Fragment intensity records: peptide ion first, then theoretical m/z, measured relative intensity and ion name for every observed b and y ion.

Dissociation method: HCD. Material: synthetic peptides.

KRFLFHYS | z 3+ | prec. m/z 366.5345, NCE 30
106.050 187 y1
269.113 274 y2
277.124 11 y4²⁺
285.203 12 b2
406.172 109 y3
415.245 999 b6²⁺
432.272 10 b3
485.251 140 y7²⁺
496.777 24 b7²⁺
545.356 21 b4
553.241 150 y4
666.325 36 y5
692.424 76 b5
829.483 27 b6

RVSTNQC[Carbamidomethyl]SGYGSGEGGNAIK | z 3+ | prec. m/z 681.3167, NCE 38
147.113 393 y1
260.197 142 y2
331.234 177 y3
343.209 282 b3
343.683 130 b6²⁺
423.698 127 b7²⁺
444.257 240 b4
502.298 162 y5
558.299 760 b5
559.320 828 y6
686.358 758 b6
688.362 214 y7
745.384 447 y8
832.416 434 y9
846.389 245 b7
889.437 950 y10
990.442 999 b9
1052.501 154 y11
1109.522 196 y12

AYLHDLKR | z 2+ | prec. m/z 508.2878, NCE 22
175.119 365 y1
235.108 395 b2
334.696 598 y5²⁺
391.238 999 y6²⁺
416.298 124 y3
472.769 128 y7²⁺
485.251 129 b4
531.325 462 y4
600.278 104 b5
668.384 749 y5
781.468 361 y6
841.457 101 b7

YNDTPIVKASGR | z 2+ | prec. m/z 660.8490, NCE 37
175.119 242 y1
232.140 35 y2
278.114 181 b2
319.172 57 y3
365.732 19 y7²⁺
390.210 229 y4
393.140 169 b3
414.259 199 y8²⁺
464.782 69 y9²⁺
494.188 30 b4
518.305 320 y5
617.373 334 y6
730.457 135 y7
827.510 999 y8
928.557 130 y9
1043.584 201 y10
1157.627 61 y11

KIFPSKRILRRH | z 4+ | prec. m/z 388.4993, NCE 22
156.077 33 y1
242.186 12 b2
388.247 265 y9³⁺
389.255 117 b3
429.271 43 b7²⁺
437.270 724 y10³⁺
465.974 24 b11³⁺
474.965 999 y11³⁺
581.868 64 y9²⁺

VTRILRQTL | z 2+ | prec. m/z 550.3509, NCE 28
132.102 254 y1
201.123 248 b2
233.150 377 y2
357.224 424 b3
361.208 194 y3
370.250 641 b6²⁺
434.280 438 b7²⁺
450.293 276 y7²⁺
470.309 135 b4
500.817 229 y8²⁺
517.309 350 y4
583.393 469 b5
630.393 428 y5
739.494 311 b6
743.477 999 y6

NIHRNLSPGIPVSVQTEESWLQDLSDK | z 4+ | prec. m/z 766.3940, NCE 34
147.113 215 y1
228.134 159 b2
262.140 204 y2
318.172 25 b5²⁺
349.172 486 y3
374.714 89 b6²⁺
400.560 28 b11³⁺
409.716 56 y7²⁺
418.230 248 b7²⁺
462.256 351 y4
462.593 36 b13³⁺
466.757 39 b8²⁺
495.267 809 b9²⁺
502.756 23 y8²⁺
521.294 49 b4
546.272 17 y9²⁺
551.809 999 b10²⁺
571.985 40 b16³⁺
577.283 493 y5
600.336 247 b11²⁺
635.337 46 b5
649.870 236 b12²⁺
693.386 243 b13²⁺
705.341 532 y6
742.920 58 b14²⁺
748.421 139 b6
806.950 60 b15²⁺
818.425 696 y7
835.453 374 b7
921.995 28 b17²⁺
986.516 29 b18²⁺
989.528 217 b9
1004.505 243 y8
1030.032 33 b19²⁺
1091.537 300 y9
1102.612 938 b10
1220.579 187 y10
1298.733 39 b12
1349.622 96 y11
1450.670 95 y12
1484.833 40 b14